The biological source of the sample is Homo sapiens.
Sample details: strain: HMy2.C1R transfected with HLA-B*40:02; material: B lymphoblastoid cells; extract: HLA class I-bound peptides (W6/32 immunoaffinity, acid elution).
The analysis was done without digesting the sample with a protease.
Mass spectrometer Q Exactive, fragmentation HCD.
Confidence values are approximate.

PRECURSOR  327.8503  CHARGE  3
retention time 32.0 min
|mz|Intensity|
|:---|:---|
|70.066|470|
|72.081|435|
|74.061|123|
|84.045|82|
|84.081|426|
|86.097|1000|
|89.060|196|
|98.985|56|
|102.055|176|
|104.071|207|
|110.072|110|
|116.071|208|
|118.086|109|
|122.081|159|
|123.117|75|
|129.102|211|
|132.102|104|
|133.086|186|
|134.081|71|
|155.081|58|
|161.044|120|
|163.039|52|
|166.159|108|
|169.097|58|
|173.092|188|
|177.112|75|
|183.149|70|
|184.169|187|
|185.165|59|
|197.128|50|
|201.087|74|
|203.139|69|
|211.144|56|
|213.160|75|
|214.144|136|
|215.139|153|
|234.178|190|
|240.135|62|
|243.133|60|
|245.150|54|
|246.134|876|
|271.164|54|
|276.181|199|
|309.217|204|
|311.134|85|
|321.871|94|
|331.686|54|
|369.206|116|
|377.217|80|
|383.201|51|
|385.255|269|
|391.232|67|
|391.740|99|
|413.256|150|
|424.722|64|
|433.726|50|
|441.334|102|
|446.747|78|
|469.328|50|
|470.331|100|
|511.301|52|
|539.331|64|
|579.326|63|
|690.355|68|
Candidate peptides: {"AELEKAHLA": 0.90}
Modified residues: none | Elemental formula: C43H72N12O14 | Precursor mass error: -0.0 ppm | Intensity explained: 25% | Backbone bonds with an ion: 4 of 8 | Taxon: Homo sapiens | Precursor neutral mass: 980.529 Da
Peak identities: immonium E-H2O (84.045) | immonium K-NH3 (84.081) | immonium L/I (86.097) | immonium E (102.055) | immonium H (110.072) | a2 (173.092) | b2 (201.087) | y2 (203.139) | y7 2+ (391.232) | b8 2+ (446.747) | y5 (539.331)